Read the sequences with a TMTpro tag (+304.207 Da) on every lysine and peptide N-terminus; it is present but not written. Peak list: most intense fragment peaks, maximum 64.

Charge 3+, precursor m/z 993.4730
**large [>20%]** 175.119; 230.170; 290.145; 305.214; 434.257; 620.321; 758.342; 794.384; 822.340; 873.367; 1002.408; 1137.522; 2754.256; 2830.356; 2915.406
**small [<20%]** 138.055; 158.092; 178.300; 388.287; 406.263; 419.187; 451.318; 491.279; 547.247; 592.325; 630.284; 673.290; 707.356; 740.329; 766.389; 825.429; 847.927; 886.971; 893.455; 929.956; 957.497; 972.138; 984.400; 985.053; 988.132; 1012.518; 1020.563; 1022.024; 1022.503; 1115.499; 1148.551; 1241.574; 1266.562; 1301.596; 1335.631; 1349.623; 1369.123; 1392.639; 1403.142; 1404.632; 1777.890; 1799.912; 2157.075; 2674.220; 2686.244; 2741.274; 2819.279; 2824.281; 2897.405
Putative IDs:
  EGESSVEN[Deamidated]ETKLEDQM[Oxidation]QEDR (99%)
Mods: deamidation on N8 and oxidation on M16; Monoisotopic mass: 2977.3956 Da; Cleavages seen: 15 of 19; Protein match: Caveolae-associated protein 2 (Cavin2, Q63918); Position in protein: 304-323; Species: Mus musculus; Precursor neutral mass: 2977.397 Da
Peak identities: 158.092 is y1-NH3; 175.119 is y1; 290.145 is y2; 305.214 is whole tag; 406.263 is a1; 419.187 is y3; 434.257 is b1; 491.279 is b2; 547.247 is y4; 592.325 is a3; 620.321 is b3; 630.284 is y5-CH4SO; 707.356 is b4; 758.342 is y6-CH4SO; 766.389 is a5; 794.384 is b5; 822.340 is y6; 847.927 is y11-H2O(2+); 873.367 is y7-CH4SO; 893.455 is b6; 972.138 is p-CH4SO(3+); 1002.408 is y8-CH4SO; 1012.518 is b13-H2O(2+); 1022.503 is b7; 1115.499 is y9-CH4SO; 1137.522 is b8; 1266.562 is b9; 1777.890 is y12-CH4SO; 1799.912 is b11; 2157.075 is b14

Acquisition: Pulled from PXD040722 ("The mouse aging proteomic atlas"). The biological source of the sample is Mus musculus. Sample conditions: strain: C57BL/6J; genotype: wild type; mixed in run: ages 6, 15, 24 and 30 months. Digested with trypsin. For these measurements the instrument was Orbitrap Fusion Lumos.